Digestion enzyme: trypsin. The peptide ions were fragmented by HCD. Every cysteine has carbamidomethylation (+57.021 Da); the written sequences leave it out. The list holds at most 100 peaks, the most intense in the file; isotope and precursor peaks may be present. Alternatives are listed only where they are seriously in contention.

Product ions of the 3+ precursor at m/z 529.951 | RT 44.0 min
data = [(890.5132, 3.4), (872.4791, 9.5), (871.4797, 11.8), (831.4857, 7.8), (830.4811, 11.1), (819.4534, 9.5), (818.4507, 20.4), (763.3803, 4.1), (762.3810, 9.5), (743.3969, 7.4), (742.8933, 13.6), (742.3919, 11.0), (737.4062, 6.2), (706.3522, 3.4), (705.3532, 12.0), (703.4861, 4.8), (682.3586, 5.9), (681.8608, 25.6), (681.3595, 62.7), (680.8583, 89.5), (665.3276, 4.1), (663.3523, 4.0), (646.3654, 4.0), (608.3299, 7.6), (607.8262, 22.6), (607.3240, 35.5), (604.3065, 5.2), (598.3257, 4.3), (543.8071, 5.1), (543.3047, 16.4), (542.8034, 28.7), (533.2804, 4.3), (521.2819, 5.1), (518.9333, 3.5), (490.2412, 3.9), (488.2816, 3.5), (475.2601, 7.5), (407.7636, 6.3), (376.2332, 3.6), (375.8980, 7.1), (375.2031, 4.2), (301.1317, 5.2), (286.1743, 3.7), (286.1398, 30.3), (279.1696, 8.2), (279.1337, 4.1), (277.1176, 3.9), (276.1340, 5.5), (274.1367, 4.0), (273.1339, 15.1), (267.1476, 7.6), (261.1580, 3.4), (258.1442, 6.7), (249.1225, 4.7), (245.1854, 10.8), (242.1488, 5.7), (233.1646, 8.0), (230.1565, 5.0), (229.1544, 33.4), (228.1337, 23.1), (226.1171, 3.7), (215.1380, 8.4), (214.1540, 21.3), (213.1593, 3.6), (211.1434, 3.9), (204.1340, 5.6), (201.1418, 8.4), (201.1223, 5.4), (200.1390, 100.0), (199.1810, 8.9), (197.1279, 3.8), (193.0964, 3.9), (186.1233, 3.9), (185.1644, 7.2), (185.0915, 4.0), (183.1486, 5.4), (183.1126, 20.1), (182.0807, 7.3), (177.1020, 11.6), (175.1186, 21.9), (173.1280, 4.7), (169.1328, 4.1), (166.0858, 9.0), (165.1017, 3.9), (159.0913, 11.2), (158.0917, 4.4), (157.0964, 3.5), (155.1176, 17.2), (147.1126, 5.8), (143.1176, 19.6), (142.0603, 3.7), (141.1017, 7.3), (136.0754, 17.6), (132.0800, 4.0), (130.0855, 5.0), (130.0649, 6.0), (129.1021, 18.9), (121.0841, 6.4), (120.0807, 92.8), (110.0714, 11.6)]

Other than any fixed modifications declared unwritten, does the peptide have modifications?
Modifications to report: none.

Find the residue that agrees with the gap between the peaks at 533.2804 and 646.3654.
The difference is 113.0850, which corresponds to leucine or isoleucine (L/I), residue mass 113.0841.

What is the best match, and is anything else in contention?
NLFEGRPQLTAWR
Confidence in the match: near certain
Lower-ranked matches: -

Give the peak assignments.
120.0807	imm. F
121.0841	imm. F iso1
158.0917	y_1-17
159.0913	imm. W
175.1186	y_1
197.1279	internal LT-18
200.1390	a_2
201.1418	a_2 iso1
214.1540	internal QL-28
215.1380	internal LT
226.1171	internal PQ
228.1337	b_2
233.1646	internal LF-28
242.1488	internal QL
249.1225	internal FE-28
261.1580	internal LF
267.1476	y_4^2
277.1176	internal FE
286.1743	internal LTA
375.2031	b_3
490.2412	internal FEGR
533.2804	y_4
542.8034	y_9^2
543.3047	y_9^2 iso1
543.8071	y_9^2 iso2
607.3240	y_10^2
607.8262	y_10^2 iso1
608.3299	y_10^2 iso2
646.3654	y_5
680.8583	y_11^2
681.3595	y_11^2 iso1
681.8608	y_11^2 iso2
682.3586	y_11^2 iso3
737.4062	y_12^2
871.4797	y_7
872.4791	y_7 iso1

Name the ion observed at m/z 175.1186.
Ion y_1 is the peak at m/z 175.1186: the last residue (R), charge 1+.

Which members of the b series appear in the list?
b2 and b3.

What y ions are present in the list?
y1, y4, y5, y7, y9, y10, y11 and y12.